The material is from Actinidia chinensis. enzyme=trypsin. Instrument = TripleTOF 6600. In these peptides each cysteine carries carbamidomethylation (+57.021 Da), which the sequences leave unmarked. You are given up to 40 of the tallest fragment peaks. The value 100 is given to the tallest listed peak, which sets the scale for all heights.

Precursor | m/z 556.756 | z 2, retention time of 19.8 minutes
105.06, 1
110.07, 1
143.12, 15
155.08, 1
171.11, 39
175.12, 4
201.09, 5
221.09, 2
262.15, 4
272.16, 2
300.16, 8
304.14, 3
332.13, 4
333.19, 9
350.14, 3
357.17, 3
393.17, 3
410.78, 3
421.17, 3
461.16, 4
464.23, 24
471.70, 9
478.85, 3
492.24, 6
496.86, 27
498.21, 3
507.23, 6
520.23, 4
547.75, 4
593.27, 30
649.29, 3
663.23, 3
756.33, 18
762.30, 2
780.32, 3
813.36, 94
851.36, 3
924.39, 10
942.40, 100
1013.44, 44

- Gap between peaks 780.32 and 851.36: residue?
  A residue mass of 71.04, that of alanine (A), matches the observed gap of 71.04.

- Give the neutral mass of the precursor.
  1111.497 Da, obtained as 2 × (m/z − 1.00728).

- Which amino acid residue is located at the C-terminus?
  Arginine, symbol R.

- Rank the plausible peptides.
  - VAEGYEMASR (confidence 0.99)

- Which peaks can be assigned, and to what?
  143.12 a2, 171.11 b2, 175.12 y1, 201.09 int. AE, 262.15 y2, 272.16 a3, 300.16 b3, 332.13 int. EMA, 333.19 y3, 350.14 int. EGY, 357.17 b4, 421.17 int. AEGY, 464.23 y4, 471.70 y8^2+, 492.24 a5, 498.21 y9-H2O^2+, 507.23 y9^2+, 520.23 b5, 547.75 precursor-H2O^2+, 593.27 y5, 649.29 b6, 756.33 y6, 780.32 b7, 813.36 y7, 851.36 b8, 924.39 y8-H2O, 942.40 y8, 1013.44 y9

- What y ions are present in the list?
  y1, y2, y3, y4, y5, y6, y7, y8 and y9.

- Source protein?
  T-complex protein 1 subunit epsilon (CEY00_Acc03372, A0A2R6REV9), residues 129 to 138; number of other genes with the same peptide: 2.

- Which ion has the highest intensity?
  m/z 942.40 is identified as y8, representing the last 8 residues (EGYEMASR), charge 1+.